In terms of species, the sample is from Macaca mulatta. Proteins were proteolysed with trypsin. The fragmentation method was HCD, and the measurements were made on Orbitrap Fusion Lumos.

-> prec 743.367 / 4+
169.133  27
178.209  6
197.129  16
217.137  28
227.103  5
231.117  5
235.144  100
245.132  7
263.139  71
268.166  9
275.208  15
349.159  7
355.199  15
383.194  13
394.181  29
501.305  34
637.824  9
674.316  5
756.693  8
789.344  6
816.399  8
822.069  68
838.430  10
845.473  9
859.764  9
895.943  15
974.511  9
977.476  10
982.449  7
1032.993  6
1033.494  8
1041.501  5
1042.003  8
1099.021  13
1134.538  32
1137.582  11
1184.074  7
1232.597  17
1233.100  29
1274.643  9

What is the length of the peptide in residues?
Length: 25 residues.

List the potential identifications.
YVMLPVADQYN[Deamidated]C[Carbamidomethyl]IKHYEGSTVPEKK (confidence 0.99)

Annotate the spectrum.
235.144 = a2 | 263.139 = b2 | 822.069 = y21+++ | 501.305 = y4 | 1134.538 = y19++ | 394.181 = b3 | 1233.100 = y21++ 13C | 169.133 = int(PV-CO) | 1232.597 = y21++ | 197.129 = int(PV) | 895.943 = y15++ | 275.208 = y2 | 355.199 = int(PEK) | 1099.021 = y18++ | 383.194 = int(PVAD) | 1137.582 = y10 | 838.430 = y14++ | 977.476 = y16++ | 268.166 = int(PVA) | 859.764 = y22+++ | 845.473 = y8 | 974.511 = y9 | 637.824 = y11++ | 1274.643 = y11 | 1042.003 = y17++ 13C | 1033.494 = y17-NH3++ 13C | 756.693 = y19+++ | 245.132 = b2-H2O | 1184.074 = y20++ | 1032.993 = y17-NH3++ | 1041.501 = y17++ | 227.103 = int(PE) | 231.117 = int(VM) | 674.316 = int(PVADQY)